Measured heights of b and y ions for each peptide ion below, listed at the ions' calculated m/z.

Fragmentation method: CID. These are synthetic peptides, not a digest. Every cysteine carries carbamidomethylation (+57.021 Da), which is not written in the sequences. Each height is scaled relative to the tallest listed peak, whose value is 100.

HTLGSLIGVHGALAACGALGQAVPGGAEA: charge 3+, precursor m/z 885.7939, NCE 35
352.1979 1 b3+
404.1776 1 y5+
496.2514 1 b5+
501.2303 100 y6+
508.2878 1 b10++
572.3171 3 b12++
600.2988 9 y7+
609.3355 1 b6+
628.8591 8 b13++
664.3777 4 b14++
671.3359 3 y8+
699.8962 6 b15++
722.4196 3 b7+
779.4410 3 b8+
779.9116 3 b16++
799.3945 4 y9+
843.9409 7 b18++
856.4159 9 y10+
878.5094 1 b9+
900.4829 8 b19++
967.4811 3 y22++
969.5000 2 y11+
993.0229 9 b21++
1015.5684 2 b10+
1024.0231 1 y23++
1028.5415 25 b22++
1040.5371 1 y12+
1072.5898 5 b11+
1080.5652 7 y24++
1097.5586 1 y13+
1124.0812 1 y25++
1126.6021 2 b24++
1143.6270 5 b12+
1152.5919 3 y26++
1219.1421 9 b27++
1256.7109 1 b13+
1257.5892 2 y14+
1283.6633 1 b28++
1327.7480 1 b14+
1328.6263 3 y15+
1398.7852 1 b15+
1512.7476 1 y17+
1558.8159 1 b16+

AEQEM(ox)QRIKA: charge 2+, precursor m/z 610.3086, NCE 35
201.0870 13 b2+
218.1499 21 y2+
329.1456 14 b3+
331.2340 9 y3+
381.7182 2 y6++
445.1953 12 b7++
446.2395 6 y7++
458.1881 16 b4+
487.3351 34 y4+
501.7373 85 b8++
510.2688 84 y8++
565.7848 54 b9++
574.7900 63 y9++
615.3937 7 y5+
733.2821 6 b6+
762.4291 29 y6+
889.3832 25 b7+
891.4717 21 y7+
1002.4673 100 b8+
1019.5302 9 y8+

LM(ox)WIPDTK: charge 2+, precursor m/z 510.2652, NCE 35
147.1128 1 y1+
248.1605 32 y2+
261.1267 29 b2+
287.1658 1 y5++
363.1874 2 y3+
380.2054 1 y6++
447.2061 21 b3+
453.7231 13 y7++
460.2402 56 y4+
560.2901 34 b4+
573.3243 15 y5+
657.3429 1 b5+
759.4036 100 y6+
772.3698 19 b6+
873.4175 1 b7+
906.4390 2 y7+

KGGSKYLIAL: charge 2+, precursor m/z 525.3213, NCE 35
186.1237 1 b2+
203.1390 26 y2+
243.1452 1 b3+
316.2231 5 y3+
330.1772 3 b4+
367.7134 5 b7++
404.2524 1 y7++
424.2554 72 b8++
429.3072 2 y4+
458.2722 10 b5+
459.7740 100 b9++
461.2738 4 y9++
592.3705 2 y5+
621.3355 6 b6+
720.4655 3 y6+
734.4196 30 b7+
807.4974 2 y7+
847.5036 70 b8+
864.5189 5 y8+
918.5407 9 b9+
921.5404 52 y9+

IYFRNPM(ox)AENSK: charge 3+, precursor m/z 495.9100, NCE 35
147.1128 1 y1+
174.5975 1 y3++
234.1448 1 y2+
274.6374 1 y5++
277.1547 12 b2+
290.6657 1 b4++
347.6872 1 b5++
348.1551 1 y6++
348.1878 1 y3+
396.6815 12 y7++
424.2231 1 b3+
453.7029 1 y8++
469.7313 3 b7++
477.2303 1 y4+
531.7535 4 y9++
548.2675 3 y5+
569.7711 1 b9++
580.3242 1 b4+
605.2877 100 y10++
670.3086 1 b11++
686.8193 18 y11++
694.3671 5 b5+
695.3029 3 y6+
791.4199 1 b6+
792.3557 1 y7+
906.3986 1 y8+
938.4553 1 b7+
1009.4924 1 b8+

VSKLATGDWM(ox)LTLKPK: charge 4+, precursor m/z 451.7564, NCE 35
147.1128 1 y1+
158.1050 1 b3++
187.1077 2 b2+
196.1356 1 y5+++
243.1759 1 y4++
244.1656 2 y2+
250.1656 1 b5++
293.6998 1 y5++
300.6894 2 b6++
315.2027 1 b3+
329.2001 1 b7++
344.8685 1 y8+++
350.2418 1 y6++
372.2605 2 y3+
383.2108 4 y9+++
386.7136 2 b8++
402.2180 4 y10+++
423.7595 7 y7++
428.2867 1 b4+
435.9006 14 y11+++
459.5796 1 y12+++
479.7533 1 b9++
485.3446 5 y4+
497.2743 1 y13+++
499.3239 2 b5+
516.7991 11 y8++
520.9533 1 b14+++
539.9726 13 y14+++
553.2710 3 b10++
553.3043 3 b15+++
568.9833 100 y15+++
574.3126 6 y9++
586.3923 6 y5+
600.3715 2 b6+
602.8234 19 y10++
609.8130 1 b11++
653.3472 5 y11++
657.3930 1 b7+
660.3369 1 b12++
688.8658 4 y12++
699.4763 2 y6+
745.4078 10 y13++
772.4199 1 b8+
780.9263 1 b14++
809.4553 1 y14++
829.4528 1 b15++
846.5117 1 y7+
958.4993 1 b9+
1105.5347 1 b10+
1218.6188 1 b11+

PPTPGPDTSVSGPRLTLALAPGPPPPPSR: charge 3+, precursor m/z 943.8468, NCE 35
277.1583 1 y5++
296.1605 3 b3+
325.6847 1 y6++
359.2037 1 y3+
374.2110 5 y7++
393.2133 1 b4+
402.7218 1 y8++
450.2347 1 b5+
451.2481 3 y9++
456.2565 1 y4+
486.7667 1 y10++
543.3087 1 y11++
547.2875 1 b6+
553.3093 3 y5+
635.3693 1 y13++
650.3621 4 y6+
662.3144 8 b7+
673.8386 1 b14++
685.8932 1 y14++
730.3806 2 b15++
742.4352 1 y15++
747.4148 6 y7+
763.3621 1 b8+
780.9045 1 b16++
804.4363 4 y8+
820.4858 1 y16++
837.4465 1 b17++
850.3941 1 b9+
869.0121 2 y17++
897.5229 3 y18++
901.4890 32 y9+
929.5071 15 b19++
949.4625 1 b10+
965.0256 4 b20++
972.5261 5 y10+
990.5731 1 y20++
1013.5520 1 b21++
1034.0891 4 y21++
1036.4945 1 b11+
1042.0627 4 b22++
1084.6129 39 y22++
1085.6102 11 y11+
1090.5891 1 b23++
1093.5160 1 b12+
1139.1155 1 b24++
1142.1265 1 y23++
1156.6473 2 y12+
1187.6418 1 b25++
1190.5688 13 b13+
1190.6528 13 y24++
1219.1636 12 y25++
1267.6899 100 y26++
1269.7313 2 y13+
1284.6947 1 b27++
1318.2137 13 y27++
1328.2107 1 b28++
1346.6699 1 b14+
1366.7401 8 y28++
1370.7791 1 y14+
1459.7540 1 b15+
1483.8632 1 y15+
1673.8857 1 b17+
1737.0170 1 y17+
1744.9229 1 b18+
1858.0068 1 b19+
1929.0439 1 b20+

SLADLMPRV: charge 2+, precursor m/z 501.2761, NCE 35
201.1234 36 b2+
272.1605 15 b3+
274.1874 5 y2+
308.1860 1 y5++
365.6995 1 y6++
371.2401 100 y3+
387.1874 26 b4+
401.2180 12 y7++
442.7366 17 b8++
457.7600 4 y8++
502.2806 1 y4+
615.3647 29 y5+
631.3120 50 b6+
728.3647 2 b7+
730.3916 37 y6+
801.4287 90 y7+
884.4658 3 b8+

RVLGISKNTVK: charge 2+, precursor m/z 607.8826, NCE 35
246.1812 7 y2+
256.1768 6 b2+
270.1868 2 b5++
295.1870 1 y5++
313.7029 1 b6++
347.2289 12 y3+
369.2609 19 b3+
377.7503 4 b7++
395.2451 1 y7++
426.2823 20 b4+
434.7718 22 b8++
461.2718 22 y4+
480.2979 15 y9++
485.2956 18 b9++
534.8298 57 b10++
539.3664 100 b5+
589.3668 33 y5+
626.3984 30 b6+
676.3988 12 y6+
754.4934 60 b7+
789.4828 2 y7+
846.5043 4 y8+
868.5363 27 b8+
959.5884 5 y9+
969.5840 20 b9+
1058.6569 8 y10+
1068.6523 41 b10+

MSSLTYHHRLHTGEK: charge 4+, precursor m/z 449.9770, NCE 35
147.1128 11 y1+
167.0921 1 y3++
191.0993 47 y5+++
219.0798 55 b2+
276.1554 2 y2+
286.1454 3 y5++
306.1118 6 b3+
326.5140 9 y8+++
333.1768 4 y3+
342.6874 1 y6++
371.8468 5 b9+++
372.2003 21 y9+++
409.5415 5 b10+++
410.6866 12 b7++
419.1959 16 b4+
420.7379 24 y7++
426.5548 21 y10+++
434.2245 100 y4+
460.2373 52 y11+++
479.2160 4 b8++
489.2674 48 y8++
520.2435 10 b5+
571.2834 9 y5+
613.8086 3 b10++
639.3286 31 y10++
682.3380 2 b11++
683.3069 2 b6+
684.3675 3 y6+
689.8524 88 y11++
732.8619 1 b12++
746.3944 35 y12++
761.3726 9 b13++
789.9104 2 y13++
820.3658 1 b7+
840.4686 1 y7+
977.5275 1 y8+
1114.5864 1 y9+

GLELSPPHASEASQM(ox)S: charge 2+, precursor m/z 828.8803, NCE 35
253.0853 3 y2+
300.1554 3 b3+
381.1439 2 y3+
413.2395 3 b4+
416.2216 1 b8++
468.1759 6 y4+
482.1955 6 y9++
495.2562 1 b10++
500.2715 24 b5+
530.7219 1 y10++
539.2130 4 y5+
559.7775 1 b11++
579.2482 8 y11++
595.2960 1 b12++
597.3243 1 b6+
622.7642 7 y12++
638.8120 1 b13++
668.2556 3 y6+
679.3063 19 y13++
694.3770 1 b7+
702.8413 4 b14++
743.8276 14 y14++
755.2876 3 y7+
776.3590 38 b15++
800.3696 1 y15++
831.4359 1 b8+
902.4730 4 b9+
963.3836 4 y9+
989.5051 5 b10+
1060.4364 4 y10+
1118.5476 11 b11+
1157.4891 100 y11+
1189.5848 20 b12+
1244.5212 25 y12+
1276.6168 9 b13+
1357.6052 2 y13+
1404.6754 14 b14+
1486.6478 1 y14+